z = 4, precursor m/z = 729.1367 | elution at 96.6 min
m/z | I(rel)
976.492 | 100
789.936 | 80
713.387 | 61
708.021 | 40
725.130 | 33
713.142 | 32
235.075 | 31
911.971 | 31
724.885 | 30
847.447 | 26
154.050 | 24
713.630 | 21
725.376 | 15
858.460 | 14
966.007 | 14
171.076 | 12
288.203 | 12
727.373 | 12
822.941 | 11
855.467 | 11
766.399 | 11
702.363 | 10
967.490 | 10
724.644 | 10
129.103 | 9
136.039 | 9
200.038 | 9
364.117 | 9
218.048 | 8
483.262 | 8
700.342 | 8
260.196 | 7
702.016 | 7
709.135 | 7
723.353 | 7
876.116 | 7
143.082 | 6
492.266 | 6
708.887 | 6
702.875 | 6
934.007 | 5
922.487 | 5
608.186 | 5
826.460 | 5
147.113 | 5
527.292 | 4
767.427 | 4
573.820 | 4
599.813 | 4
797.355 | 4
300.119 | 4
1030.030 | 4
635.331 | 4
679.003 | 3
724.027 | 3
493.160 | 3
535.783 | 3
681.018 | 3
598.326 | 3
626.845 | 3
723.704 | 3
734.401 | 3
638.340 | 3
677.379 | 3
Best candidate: RLQEAEKQSQALQQELAM(+15.99)LREELR (prob. 99%)
Error: +1.3 ppm
Intensity explained: 28%
Bonds covered: 13 of 23
Protein match: Serine/threonine-protein kinase MRCK gamma (CDC42BPG, Q6DT37)
Protein positions: 776-799
Protein's organism: Homo sapiens
Measured neutral mass: 2912.518 Da
Peak annotations: y2 at 288.203 | y9^2 at 573.820 | y10^2 at 638.340 | y11^2 at 702.363 | y12^2 at 766.399 | y13^2 at 822.941 | y14^2 at 858.460 | y15^2 at 922.487 | y16^2 at 966.007 | y17^2 at 1030.030 | b4 at 527.292 | b5 at 598.326 | b6 at 727.373 | b7 at 855.467 | b8^2 at 492.266 | b9^2 at 535.783 | b10^2 at 599.813 | b11^2 at 635.331 | b22^3 at 876.116 | y12-64^2 at 734.401 | y14-64^2 at 826.460 | y16-64^2 at 934.007 | b8-18^2 at 483.262 | p-17^4 at 724.885 | p-17^4 isotope at 725.130 | p-17^4 2nd isotope at 725.376

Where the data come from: Organism(s): Homo sapiens. Recorded for this sample: material: cultured breast cancer cells. enzyme=trypsin. How were the ions fragmented? By HCD.